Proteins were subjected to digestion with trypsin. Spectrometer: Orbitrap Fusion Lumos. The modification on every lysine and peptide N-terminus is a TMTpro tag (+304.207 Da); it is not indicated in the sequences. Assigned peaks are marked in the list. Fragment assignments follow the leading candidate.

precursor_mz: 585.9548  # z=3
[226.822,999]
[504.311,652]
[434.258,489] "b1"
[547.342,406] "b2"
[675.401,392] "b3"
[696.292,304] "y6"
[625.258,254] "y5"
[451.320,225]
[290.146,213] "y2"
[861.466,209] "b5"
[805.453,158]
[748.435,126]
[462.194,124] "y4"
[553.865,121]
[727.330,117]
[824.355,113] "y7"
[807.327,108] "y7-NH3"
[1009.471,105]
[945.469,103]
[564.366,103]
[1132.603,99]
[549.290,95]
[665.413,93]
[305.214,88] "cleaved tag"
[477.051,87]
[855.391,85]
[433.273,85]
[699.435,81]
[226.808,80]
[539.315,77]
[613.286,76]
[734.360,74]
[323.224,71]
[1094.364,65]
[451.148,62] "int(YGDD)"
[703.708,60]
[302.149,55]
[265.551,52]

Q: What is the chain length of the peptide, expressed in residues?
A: 13 residues in total.

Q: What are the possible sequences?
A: ELQADAQAYGDDR
Probability: 99%
Other possibilities: -

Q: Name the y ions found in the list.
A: y2, y4, y5, y6 and y7.

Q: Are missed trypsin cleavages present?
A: None present.